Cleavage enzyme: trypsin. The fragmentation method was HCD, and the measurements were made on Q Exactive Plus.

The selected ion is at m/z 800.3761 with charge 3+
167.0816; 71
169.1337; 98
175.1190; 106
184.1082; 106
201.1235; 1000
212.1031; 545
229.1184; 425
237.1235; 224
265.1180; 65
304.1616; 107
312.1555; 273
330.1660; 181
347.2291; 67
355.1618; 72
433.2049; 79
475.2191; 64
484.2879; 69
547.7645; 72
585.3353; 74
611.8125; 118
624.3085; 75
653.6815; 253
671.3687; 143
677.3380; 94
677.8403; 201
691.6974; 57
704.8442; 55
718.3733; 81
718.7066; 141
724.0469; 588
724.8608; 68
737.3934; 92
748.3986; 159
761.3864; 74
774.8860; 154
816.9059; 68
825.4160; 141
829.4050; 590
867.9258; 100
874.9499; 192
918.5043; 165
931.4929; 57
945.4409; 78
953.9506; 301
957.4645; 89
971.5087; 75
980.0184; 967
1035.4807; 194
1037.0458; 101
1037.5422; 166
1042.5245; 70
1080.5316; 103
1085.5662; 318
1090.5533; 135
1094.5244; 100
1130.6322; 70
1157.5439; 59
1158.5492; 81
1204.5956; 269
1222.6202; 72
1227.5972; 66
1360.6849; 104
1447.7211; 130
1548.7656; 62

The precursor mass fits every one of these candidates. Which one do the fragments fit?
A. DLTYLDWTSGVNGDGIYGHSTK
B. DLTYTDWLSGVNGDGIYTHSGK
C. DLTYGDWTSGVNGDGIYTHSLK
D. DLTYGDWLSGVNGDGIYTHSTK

C, peptide DLTYGDWTSGVNGDGIYTHSLK. Matches among the b and y ions: 5 for A, 5 for B, 16 for C and 7 for D.

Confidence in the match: 99%
Fragment annotation: y3 347.2291, y4 484.2879, y5 585.3353, y6 748.3986, y8 918.5043, y10 1090.5533, y11 1204.5956, y13 1360.6849, y14 1447.7211, y15 1548.7656, y15++ 774.8860, y16++ 867.9258, y18++ 953.9506, y19++ 1035.4807, b2 229.1184, b3 330.1660, y18-NH3++ 945.4409, b3-H2O 312.1555, b4-H2O 475.2191, a2 201.1235
Likely also present: DLPNPLVQLADKHQPALDEER [z=3] - y1 175.1190, y2 304.1616, y3 433.2049, y7 829.4050, y8 957.4645, y9 1094.5244, y10 1222.6202